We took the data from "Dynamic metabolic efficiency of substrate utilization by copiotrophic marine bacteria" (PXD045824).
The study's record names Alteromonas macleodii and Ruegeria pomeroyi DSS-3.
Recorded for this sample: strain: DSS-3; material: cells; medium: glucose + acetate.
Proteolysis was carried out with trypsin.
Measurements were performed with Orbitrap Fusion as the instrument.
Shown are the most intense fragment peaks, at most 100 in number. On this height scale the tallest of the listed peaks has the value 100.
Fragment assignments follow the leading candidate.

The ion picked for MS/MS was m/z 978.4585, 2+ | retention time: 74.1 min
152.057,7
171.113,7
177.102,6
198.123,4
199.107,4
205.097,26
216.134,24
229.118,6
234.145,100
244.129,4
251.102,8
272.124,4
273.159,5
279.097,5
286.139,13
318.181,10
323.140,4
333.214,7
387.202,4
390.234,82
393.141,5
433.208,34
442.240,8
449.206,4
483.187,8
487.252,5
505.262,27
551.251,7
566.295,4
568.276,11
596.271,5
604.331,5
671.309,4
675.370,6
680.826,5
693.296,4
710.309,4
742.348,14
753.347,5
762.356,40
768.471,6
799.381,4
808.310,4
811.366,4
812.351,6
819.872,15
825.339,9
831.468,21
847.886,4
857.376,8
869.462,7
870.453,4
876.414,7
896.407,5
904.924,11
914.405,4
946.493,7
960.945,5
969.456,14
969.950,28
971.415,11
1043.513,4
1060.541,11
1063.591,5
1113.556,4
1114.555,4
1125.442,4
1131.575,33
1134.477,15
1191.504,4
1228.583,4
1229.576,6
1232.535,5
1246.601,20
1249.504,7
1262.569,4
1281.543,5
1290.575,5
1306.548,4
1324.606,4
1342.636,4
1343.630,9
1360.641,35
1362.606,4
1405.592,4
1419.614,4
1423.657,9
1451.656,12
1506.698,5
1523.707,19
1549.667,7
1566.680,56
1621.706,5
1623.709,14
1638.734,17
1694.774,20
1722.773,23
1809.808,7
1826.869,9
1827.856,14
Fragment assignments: y2 234.145, y3 333.214, y4 390.234, y5 505.262, y6 604.331, y7 675.370, y8 831.468, y9 946.493, y10 1060.541, y11 1131.575, y11(2+) 566.295, y12 1246.601, y13 1360.641, y13(2+) 680.826, y14 1523.707, y14(2+) 762.356, y15 1638.734, y15(2+) 819.872, y16(2+) 876.414, y17(2+) 904.924, b2 205.097, b3 318.181, b4 433.208, b5 596.271, b6 710.309, b7 825.339, b10 1125.442, b11 1281.543, b13 1451.656, b14 1566.680, b15 1623.709, b15(2+) 812.351, b16 1722.773, b17 1809.808, y2-H2O 216.134, y5-H2O 487.252, y10-NH3 1043.513, y11-H2O 1113.556, y11-NH3 1114.555, y12-H2O 1228.583, y12-NH3 1229.576, y13-H2O 1342.636, y13-NH3 1343.630, y14-H2O(2+) 753.347, y15-NH3 1621.706, y15-NH3(2+) 811.366, b7-NH3 808.310, b14-NH3 1549.667, b17-H2O(2+) 896.407, a2 177.102, a5 568.276, a13 1423.657, a16 1694.774, p-H2O(2+) 969.456, p-NH3(2+) 969.950, internal-GL 171.113, internal-LD 229.118, internal-GVS 244.129, internal-DY-CO 251.102, internal-VN(+0.98)G 272.124, internal-DY 279.097, internal-GLD 286.139, internal-DYN 393.141, internal-DRAV 442.240, internal-GLDY 449.206
Best hit: FGLDYNDANDRAVN(+0.98)GVSK - confident
Modifications: deamidation on N14; Chemical formula: C83H126N24O31; Calculated monoisotopic mass: 1954.9021 Da; Mass error: +0.2 ppm; Explained intensity: 82%; Species: Ruegeria pomeroyi; Residues the ladder does not order: none